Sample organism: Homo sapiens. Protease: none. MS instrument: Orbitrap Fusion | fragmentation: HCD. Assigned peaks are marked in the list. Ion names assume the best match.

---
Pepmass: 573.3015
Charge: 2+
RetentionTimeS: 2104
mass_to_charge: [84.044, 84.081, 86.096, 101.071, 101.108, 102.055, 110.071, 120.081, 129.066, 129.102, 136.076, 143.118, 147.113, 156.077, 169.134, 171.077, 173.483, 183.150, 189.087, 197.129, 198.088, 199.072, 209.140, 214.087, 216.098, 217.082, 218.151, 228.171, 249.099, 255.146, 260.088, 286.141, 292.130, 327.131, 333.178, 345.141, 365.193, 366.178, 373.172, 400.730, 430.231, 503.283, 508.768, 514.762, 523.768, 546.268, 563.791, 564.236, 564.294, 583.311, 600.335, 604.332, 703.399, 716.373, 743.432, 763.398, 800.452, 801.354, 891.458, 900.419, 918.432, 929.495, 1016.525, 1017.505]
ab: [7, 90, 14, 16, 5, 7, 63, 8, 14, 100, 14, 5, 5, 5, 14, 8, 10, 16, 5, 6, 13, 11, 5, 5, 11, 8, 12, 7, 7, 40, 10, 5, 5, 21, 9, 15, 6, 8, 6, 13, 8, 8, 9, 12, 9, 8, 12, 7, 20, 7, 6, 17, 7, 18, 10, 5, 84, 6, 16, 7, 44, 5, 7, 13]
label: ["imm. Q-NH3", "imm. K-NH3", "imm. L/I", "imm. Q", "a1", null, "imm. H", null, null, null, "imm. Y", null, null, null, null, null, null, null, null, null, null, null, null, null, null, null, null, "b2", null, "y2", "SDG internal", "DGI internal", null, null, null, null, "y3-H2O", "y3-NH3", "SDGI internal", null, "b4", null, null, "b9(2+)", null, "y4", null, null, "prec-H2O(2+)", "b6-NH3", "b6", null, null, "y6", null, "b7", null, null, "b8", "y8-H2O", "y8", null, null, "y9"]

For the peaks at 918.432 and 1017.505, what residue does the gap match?
Taking the difference yields 99.073, in agreement with valine (V), residue mass 99.068.

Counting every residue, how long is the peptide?
Residues: 10.

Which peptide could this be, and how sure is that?
KVSDGIYQHV
ID confidence: 99%
Also possible: none close

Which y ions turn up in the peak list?
y2, y4, y6, y8 and y9.

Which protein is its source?
Transcription elongation factor SPT6 (SUPT6H, Q7KZ85), residues 1372 to 1381.